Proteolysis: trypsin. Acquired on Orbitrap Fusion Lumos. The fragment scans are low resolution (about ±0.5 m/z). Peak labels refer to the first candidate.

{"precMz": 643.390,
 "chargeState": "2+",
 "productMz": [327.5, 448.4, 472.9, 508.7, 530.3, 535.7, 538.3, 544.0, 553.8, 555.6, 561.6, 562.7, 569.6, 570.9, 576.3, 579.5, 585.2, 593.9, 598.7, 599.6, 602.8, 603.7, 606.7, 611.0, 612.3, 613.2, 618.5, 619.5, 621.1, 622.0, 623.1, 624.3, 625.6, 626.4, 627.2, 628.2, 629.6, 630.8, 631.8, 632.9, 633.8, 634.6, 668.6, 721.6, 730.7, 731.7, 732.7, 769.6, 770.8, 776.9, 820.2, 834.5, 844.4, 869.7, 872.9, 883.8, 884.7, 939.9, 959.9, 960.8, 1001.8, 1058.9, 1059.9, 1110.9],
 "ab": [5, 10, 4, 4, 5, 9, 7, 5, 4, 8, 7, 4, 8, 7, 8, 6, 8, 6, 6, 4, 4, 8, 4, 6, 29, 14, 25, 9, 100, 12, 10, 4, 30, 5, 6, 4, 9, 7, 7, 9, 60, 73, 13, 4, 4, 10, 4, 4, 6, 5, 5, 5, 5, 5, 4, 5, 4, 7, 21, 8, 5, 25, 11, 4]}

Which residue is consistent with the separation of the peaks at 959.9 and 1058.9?
The difference is 99.0, which corresponds to valine (V), residue mass 99.1.

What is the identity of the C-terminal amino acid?
K, lysine.

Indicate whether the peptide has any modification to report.
Nope.

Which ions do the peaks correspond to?
448.4 y4, 561.6 y5, 618.5 y6, 731.7 y7, 959.9 y9, 1058.9 y10, 327.5 b3, 555.6 b5, 668.6 b6, 939.9 b9, 634.6 precursor-H2O^2+, 619.5 y6 13C, 732.7 y7 13C, 960.8 y9 13C, 1059.9 y10 13C

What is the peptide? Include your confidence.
{"NLVDLIGITSIK": "99%"}

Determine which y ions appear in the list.
y4, y5, y6, y7, y9 and y10.

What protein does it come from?
SIT4 phosphatase-associated family protein (SELMODRAFT_269871, D8T8I5), residues 150 to 161 (shared; other genes: 1).

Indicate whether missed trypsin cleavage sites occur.
No, none.